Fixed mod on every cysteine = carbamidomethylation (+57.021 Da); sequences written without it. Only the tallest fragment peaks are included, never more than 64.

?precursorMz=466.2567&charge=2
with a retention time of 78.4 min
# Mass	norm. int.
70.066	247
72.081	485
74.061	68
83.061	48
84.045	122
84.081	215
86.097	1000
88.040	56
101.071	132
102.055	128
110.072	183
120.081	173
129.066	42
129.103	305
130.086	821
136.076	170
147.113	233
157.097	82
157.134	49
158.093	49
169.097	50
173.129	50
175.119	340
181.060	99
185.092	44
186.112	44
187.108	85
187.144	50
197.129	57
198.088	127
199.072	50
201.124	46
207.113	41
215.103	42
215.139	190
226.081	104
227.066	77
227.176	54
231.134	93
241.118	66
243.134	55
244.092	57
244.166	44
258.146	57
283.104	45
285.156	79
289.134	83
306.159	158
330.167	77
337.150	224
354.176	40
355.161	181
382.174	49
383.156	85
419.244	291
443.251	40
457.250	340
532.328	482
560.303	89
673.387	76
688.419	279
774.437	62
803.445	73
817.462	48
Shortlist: {"QDGVLLMR": 0.99}
Theoretical neutral mass: 930.4957 Da
Intensity explained: 51%
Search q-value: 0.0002
Organism: Caenorhabditis elegans
Neutral mass: 930.499 Da
Residues the ladder does not order: G3-V4
Peak labels:
175.119,y1
306.159,y2
419.244,y3
532.328,y4
688.419,y6
803.445,y7
244.092,b2
158.093,y1-NH3
289.134,y2-NH3
226.081,b2-H2O
227.066,b2-NH3
283.104,b3-H2O
382.174,b4-H2O
383.156,b4-NH3
101.071,a1
457.250,precursor-H2O++
129.103,internal GV-CO
157.097,internal GV
227.176,internal LL
72.081,immonium V
84.045,immonium Q-NH3
86.097,immonium L/I
88.040,immonium D

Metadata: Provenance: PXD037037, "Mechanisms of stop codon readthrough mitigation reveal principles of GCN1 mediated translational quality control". The study's record names Caenorhabditis elegans and Homo sapiens. Digestion: trypsin. Mass spectrometer Q Exactive HF, fragmentation HCD.